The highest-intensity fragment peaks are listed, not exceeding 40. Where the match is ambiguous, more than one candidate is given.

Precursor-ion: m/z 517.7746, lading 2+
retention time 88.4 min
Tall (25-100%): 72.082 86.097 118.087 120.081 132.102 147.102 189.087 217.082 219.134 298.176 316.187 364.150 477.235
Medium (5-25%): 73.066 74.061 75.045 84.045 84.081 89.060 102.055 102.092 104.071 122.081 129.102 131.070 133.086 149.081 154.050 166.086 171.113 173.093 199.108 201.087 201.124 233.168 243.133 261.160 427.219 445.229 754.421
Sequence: SEFLIEPTV, almost certain
Theoretical neutral mass: 1033.5332 Da; Mass error: +1.4 ppm; Share of listed intensity explained: 72%; Cleavages seen: 7 of 8; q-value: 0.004; Protein's organism: Homo sapiens; Observed mass: 1033.535 Da
Explained peaks: y1 (118.087), y2 (219.134), y3 (316.187), y4 (445.229), b2 (217.082), b3 (364.150), b4 (477.235), y2-H2O (201.124), y3-H2O (298.176), y4-H2O (427.219), a2 (189.087), PT-CO internal (171.113), PT internal (199.108), IE internal (243.133), FL internal (261.160), imm V (72.082), imm T (74.061), imm E-H2O (84.045), imm L/I (86.097), imm E (102.055), imm F (120.081)

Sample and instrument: Source species: Homo sapiens. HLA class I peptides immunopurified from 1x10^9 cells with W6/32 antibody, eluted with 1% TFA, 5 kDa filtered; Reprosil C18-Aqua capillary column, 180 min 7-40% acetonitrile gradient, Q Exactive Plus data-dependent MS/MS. The spectra come from peptides that were not subjected to protease digestion. Precursor fragmentation: HCD.